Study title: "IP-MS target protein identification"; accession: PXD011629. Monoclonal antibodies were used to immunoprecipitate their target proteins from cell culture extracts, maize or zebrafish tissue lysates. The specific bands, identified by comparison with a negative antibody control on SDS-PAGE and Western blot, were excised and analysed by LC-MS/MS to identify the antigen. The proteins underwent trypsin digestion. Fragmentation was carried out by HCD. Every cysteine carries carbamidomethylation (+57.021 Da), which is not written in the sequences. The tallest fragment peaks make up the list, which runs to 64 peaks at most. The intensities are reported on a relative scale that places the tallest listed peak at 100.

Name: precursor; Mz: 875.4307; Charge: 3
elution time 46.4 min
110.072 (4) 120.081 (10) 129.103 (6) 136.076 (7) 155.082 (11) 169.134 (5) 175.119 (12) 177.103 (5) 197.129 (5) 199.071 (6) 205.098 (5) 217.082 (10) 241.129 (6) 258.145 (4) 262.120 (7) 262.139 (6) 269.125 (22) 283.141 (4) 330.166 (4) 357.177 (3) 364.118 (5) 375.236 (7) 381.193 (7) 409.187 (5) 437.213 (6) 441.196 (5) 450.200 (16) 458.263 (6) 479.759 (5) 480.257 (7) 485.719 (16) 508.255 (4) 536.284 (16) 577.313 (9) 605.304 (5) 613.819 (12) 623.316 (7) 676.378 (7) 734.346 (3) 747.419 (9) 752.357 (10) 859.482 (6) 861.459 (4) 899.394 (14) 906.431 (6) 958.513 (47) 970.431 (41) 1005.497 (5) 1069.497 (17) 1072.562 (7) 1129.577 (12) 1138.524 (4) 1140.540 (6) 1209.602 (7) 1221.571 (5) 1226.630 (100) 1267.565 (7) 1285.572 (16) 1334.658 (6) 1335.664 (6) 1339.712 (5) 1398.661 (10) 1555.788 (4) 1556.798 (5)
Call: HGLEVSEM(ox)AVSELPGNPNAVW(ox)TVR (good, 90%)
Modifications: oxidation on M8 and oxidation on W21 | Precursor error: +0.1 ppm | Bonds covered: 18 of 23 | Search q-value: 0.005 | Residues whose order the peaks leave open: H1-E4, S11-E12, T22-V23
Peak annotations:
110.072  imm(H)
155.082  int(PG)
175.119  y_1
199.071  int(SE-18)
217.082  int(SE)
258.145  int(AVS)
269.125  int(PGN)
283.141  int(PNA)
330.166  int(SEL)
364.118  int(SEM(ox))
375.236  y_3
437.213  b_4
441.196  b_8-18^2
450.200  b_8^2
479.759  y_8^2
485.719  b_9^2
536.284  b_5
577.313  y_4
605.304  b_6-18
613.819  y_11^2
623.316  b_6
676.378  y_5
734.346  b_7-18
747.419  y_6
752.357  b_7
861.459  y_7
899.394  b_8
906.431  b_9-64
958.513  y_8
970.431  b_9
1005.497  b_10-64
1069.497  b_10
1072.562  y_9
1129.577  y_10
1138.524  b_11-18
1209.602  y_11-17
1221.571  b_12-64
1226.630  y_11
1267.565  b_12-18
1285.572  b_12
1334.658  b_13-64
1335.664  b_13-64+i
1339.712  y_12
1398.661  b_13
1555.788  y_14
1556.798  y_14+i